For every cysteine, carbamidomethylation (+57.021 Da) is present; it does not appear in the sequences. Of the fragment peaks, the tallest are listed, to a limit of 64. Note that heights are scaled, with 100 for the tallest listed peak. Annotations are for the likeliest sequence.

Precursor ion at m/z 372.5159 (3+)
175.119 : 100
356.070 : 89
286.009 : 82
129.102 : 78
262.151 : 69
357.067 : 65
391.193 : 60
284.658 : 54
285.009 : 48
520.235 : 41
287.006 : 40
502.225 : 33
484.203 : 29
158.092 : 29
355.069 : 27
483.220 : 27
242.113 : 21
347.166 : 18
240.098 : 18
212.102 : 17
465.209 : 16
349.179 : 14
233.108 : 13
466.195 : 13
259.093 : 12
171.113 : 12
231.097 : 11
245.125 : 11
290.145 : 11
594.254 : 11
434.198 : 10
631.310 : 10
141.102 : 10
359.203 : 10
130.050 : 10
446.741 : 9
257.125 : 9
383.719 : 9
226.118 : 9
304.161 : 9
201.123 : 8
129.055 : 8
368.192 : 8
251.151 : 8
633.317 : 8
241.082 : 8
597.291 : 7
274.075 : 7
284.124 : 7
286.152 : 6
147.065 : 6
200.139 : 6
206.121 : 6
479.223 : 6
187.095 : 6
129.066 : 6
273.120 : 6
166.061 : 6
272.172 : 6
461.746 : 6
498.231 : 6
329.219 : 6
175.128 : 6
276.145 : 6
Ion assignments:
m/z 175.12: y1
m/z 262.15: y2
m/z 391.19: y3
m/z 520.24: y4
m/z 633.32: y5
m/z 240.10: b2
m/z 368.19: b3
m/z 483.22: b4
m/z 242.11: b4++
m/z 158.09: y1-NH3
m/z 245.13: y2-NH3
m/z 187.10: y3-H2O++
m/z 502.23: y4-H2O
m/z 465.21: b4-H2O
m/z 466.20: b4-NH3
m/z 233.11: b4-H2O++
m/z 290.15: b5-NH3++
m/z 212.10: a2
Top hit: (pyro)-QQKDLEESR
Match confidence: 99%
Precursor neutral mass: 1114.526 Da
Order taken from the database: Q1-Q2

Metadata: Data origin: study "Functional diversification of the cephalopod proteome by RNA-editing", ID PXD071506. Species in the dataset: Homo sapiens and Doryteuthis pealeii. The digesting enzyme was trypsin. Instrument: Orbitrap Exploris 480; fragmentation: HCD.